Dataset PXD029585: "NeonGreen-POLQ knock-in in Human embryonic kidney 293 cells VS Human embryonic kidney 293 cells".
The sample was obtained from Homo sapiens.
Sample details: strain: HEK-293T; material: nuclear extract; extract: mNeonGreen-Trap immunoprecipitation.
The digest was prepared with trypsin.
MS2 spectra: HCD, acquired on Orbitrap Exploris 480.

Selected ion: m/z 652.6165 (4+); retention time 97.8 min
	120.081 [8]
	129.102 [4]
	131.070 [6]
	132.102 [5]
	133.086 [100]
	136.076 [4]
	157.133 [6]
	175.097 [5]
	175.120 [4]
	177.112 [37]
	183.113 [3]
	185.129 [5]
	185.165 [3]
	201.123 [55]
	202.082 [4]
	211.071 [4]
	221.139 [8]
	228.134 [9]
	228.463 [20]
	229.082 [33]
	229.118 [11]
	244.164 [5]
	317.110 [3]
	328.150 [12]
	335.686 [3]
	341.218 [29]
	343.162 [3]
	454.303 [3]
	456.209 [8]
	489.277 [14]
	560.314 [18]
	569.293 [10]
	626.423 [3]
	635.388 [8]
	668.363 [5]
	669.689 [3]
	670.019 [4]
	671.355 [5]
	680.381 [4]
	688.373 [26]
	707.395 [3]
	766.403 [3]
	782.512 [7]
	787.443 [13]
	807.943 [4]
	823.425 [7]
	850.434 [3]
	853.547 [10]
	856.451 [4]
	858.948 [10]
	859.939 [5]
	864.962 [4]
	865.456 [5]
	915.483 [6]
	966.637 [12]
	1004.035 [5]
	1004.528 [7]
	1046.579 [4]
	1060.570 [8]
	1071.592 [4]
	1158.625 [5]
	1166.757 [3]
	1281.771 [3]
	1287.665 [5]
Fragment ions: 175.120 [y1 +R]; 680.381 [y11^2]; 766.403 [y13^2 +GD]; 823.425 [y14^2 +N]; 858.948 [y15^2 +A]; 915.483 [y16^2 +I]; 185.129 [b2 +AL]; 850.434 [y15-NH3^2]; 157.133 [a2]; 136.076 [Y immonium]
Call: ALLAAGPALIANGDELVAAVWPYRR, 0.90
Modifications: none; Calculated mass: 2606.4333 Da; Explained intensity: 8%; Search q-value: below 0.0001; Protein match: Endoplasmic reticulum transmembrane helix translocase (ATP13A1, Q9HD20)